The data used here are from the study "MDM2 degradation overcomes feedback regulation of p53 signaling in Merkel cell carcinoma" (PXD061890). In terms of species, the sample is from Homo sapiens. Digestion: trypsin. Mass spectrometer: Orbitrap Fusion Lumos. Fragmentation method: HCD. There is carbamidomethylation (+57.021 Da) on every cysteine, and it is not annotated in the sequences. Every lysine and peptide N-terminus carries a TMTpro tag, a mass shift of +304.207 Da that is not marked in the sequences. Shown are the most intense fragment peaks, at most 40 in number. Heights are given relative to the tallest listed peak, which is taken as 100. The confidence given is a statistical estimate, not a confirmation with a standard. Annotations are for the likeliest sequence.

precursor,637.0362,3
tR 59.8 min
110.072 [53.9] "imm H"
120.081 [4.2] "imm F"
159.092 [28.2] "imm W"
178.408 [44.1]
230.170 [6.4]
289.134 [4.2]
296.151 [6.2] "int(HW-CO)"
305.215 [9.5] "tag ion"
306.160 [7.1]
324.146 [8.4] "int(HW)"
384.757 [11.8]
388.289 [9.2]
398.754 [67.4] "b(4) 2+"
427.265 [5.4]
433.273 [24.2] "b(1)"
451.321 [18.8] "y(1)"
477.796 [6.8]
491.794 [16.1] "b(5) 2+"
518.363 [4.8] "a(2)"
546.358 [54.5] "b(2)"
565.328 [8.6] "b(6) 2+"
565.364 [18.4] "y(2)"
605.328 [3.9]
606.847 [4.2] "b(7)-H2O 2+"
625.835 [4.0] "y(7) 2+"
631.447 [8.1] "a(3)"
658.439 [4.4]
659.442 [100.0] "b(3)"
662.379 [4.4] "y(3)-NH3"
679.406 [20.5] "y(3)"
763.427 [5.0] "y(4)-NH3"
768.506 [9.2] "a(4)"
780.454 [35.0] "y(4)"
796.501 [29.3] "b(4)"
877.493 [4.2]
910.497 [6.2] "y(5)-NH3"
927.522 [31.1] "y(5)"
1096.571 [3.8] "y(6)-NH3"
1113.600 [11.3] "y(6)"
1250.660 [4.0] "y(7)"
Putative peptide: QLIHWFTNNK [99%]
PTMs: only the fixed ones
Calculated monoisotopic mass: 1908.0867 Da
Error: +0.0 ppm
Share of listed intensity explained: 85%
Bond coverage: 9 of 9
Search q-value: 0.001
Protein: DNA-dependent protein kinase catalytic subunit (PRKDC, P78527)
Residues: 990-999
Taxon: Homo sapiens
Stretches of unproven order: none